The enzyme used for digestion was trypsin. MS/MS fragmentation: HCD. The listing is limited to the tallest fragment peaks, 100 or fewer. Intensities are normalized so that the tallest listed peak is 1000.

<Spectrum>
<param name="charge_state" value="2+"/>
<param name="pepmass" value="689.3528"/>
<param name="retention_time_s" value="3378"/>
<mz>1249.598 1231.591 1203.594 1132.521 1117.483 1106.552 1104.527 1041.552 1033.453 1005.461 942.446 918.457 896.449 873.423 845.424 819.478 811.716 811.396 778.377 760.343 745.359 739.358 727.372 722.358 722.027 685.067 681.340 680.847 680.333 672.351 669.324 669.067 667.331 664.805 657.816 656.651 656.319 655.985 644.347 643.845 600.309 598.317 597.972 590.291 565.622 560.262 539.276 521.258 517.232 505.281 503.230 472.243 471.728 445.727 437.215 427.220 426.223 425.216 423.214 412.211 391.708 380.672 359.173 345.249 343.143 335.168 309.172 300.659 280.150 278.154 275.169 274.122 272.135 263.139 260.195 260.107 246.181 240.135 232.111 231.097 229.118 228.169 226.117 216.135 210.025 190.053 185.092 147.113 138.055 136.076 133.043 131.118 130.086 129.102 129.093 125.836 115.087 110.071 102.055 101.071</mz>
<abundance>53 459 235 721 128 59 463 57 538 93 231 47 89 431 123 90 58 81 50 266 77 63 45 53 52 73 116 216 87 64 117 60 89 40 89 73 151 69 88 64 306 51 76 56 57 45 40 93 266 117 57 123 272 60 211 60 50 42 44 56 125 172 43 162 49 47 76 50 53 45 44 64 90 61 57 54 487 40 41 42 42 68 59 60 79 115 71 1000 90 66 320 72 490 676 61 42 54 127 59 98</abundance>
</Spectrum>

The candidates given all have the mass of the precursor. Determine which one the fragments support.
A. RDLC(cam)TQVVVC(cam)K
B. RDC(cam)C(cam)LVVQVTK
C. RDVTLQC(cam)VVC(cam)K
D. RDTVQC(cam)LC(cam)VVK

Candidate D: RDTVQC(cam)LC(cam)VVK. Matches (b and y ions) = 7 for A, 4 for B, 8 for C and 15 for D.

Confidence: 99%
Fragment matches: 101.071 -> Imm-Q, 129.102 -> y1-H2O, 130.086 -> y1-NH3, 133.043 -> Imm-C(cam), 147.113 -> y1, 228.169 -> y2-H2O, 232.111 -> internal C(cam)V-CO, 246.181 -> y2, 260.107 -> internal C(cam)V, 272.135 -> b2, 274.122 -> internal C(cam)L, 300.659 -> b5++, 345.249 -> y3, 359.173 -> internal C(cam)VV, 380.672 -> b6++, 437.215 -> b7++, 505.281 -> y4, 517.232 -> b8++, 600.309 -> b5, 760.343 -> b6, 845.424 -> a7, 873.423 -> b7, 1005.461 -> a8, 1033.453 -> b8, 1104.527 -> a9, 1132.521 -> b9, 1203.594 -> y10-H2O, 1231.591 -> b10